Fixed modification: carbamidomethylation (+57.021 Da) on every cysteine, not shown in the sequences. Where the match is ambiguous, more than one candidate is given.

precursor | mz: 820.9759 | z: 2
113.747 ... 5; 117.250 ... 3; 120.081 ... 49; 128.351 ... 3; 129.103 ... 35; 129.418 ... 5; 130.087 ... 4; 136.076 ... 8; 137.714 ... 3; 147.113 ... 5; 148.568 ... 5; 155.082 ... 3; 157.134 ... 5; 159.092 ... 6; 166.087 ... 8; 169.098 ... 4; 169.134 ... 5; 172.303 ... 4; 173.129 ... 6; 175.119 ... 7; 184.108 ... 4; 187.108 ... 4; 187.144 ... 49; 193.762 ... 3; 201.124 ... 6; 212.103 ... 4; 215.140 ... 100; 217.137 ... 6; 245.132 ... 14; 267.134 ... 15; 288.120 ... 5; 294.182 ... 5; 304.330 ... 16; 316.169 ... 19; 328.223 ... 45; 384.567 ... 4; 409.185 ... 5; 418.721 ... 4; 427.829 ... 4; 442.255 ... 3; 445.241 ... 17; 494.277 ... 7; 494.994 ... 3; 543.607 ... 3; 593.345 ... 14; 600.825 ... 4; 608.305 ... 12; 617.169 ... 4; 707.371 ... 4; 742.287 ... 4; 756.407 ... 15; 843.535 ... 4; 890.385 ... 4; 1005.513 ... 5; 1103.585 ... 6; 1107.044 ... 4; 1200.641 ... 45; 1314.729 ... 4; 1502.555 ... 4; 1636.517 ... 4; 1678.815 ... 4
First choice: TLILPPWIVYPSNK (prob. 0.99)
Formula: C81H125N17O19
Calculated mass: 1639.9338 Da
Explained intensity: 57%
Backbone bonds with an ion: 8 of 13
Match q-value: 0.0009
Measured neutral mass: 1639.937 Da
Order not shown by the fragments: T1-L2, P6-I8, P11-N13
Labelled peaks:
| m/z | ion |
|---|---|
| 129.103 | y(1)-H2O |
| 130.087 | y(1)-NH3 |
| 136.076 | immonium Y |
| 147.113 | y(1) |
| 159.092 | immonium W |
| 187.144 | a(2) |
| 215.140 | b(2) |
| 328.223 | b(3) |
| 445.241 | y(4) |
| 494.277 | LPPW internal |
| 593.345 | PPWIV internal |
| 600.825 | y(10)²⁺ |
| 608.305 | y(5) |
| 707.371 | y(6) |
| 756.407 | PPWIVY internal |
| 1103.585 | y(9) |
| 1200.641 | y(10) |

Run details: Digestion of the proteins employed trypsin. Instrument: Q Exactive.